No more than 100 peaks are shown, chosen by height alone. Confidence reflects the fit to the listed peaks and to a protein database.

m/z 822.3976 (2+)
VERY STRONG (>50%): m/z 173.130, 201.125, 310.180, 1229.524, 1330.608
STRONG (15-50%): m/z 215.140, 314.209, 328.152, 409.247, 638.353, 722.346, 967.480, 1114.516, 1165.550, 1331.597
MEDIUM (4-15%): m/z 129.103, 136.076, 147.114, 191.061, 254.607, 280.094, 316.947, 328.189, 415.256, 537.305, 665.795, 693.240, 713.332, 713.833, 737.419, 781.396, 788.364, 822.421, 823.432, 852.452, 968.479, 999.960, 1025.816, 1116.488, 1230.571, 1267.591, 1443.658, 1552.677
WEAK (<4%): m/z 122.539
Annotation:
| m/z | ion |
|---|---|
| 147.114 | y1 +K |
| 310.180 | y2 +Y |
| 409.247 | y3 +V |
| 537.305 | y4 +Q |
| 638.353 | y5 +T |
| 737.419 | y6 +V |
| 852.452 | y7 +D |
| 967.480 | y8 +D |
| 1114.516 | y9 +M(ox) |
| 1229.524 | y10 +D |
| 1330.608 | y11 +T |
| 665.795 | y11++ |
| 1443.658 | y12 +L |
| 722.346 | y12++ |
| 201.125 | b2 +SL |
| 314.209 | b3 +L |
| 415.256 | b4 +T |
| 129.103 | y1-H2O |
| 1165.550 | y10-CH4SO |
| 713.332 | y12-H2O++ |
| 173.130 | a2 |
| 215.140 | int. LT |
| 136.076 | immonium Y |
| 713.833 | y12-H2O++ isotope |
| 968.479 | y8 isotope |
Best candidate: SLLTDM(ox)DDVTQVYK [near certain]
Precursor error: +2.8 ppm
Matched intensity: 79%
Bond coverage: 12 of 13
Organism: Homo sapiens
Residues whose order the peaks leave open: S1-L2

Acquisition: Origin (species): Homo sapiens. Fragment ions were generated by HCD.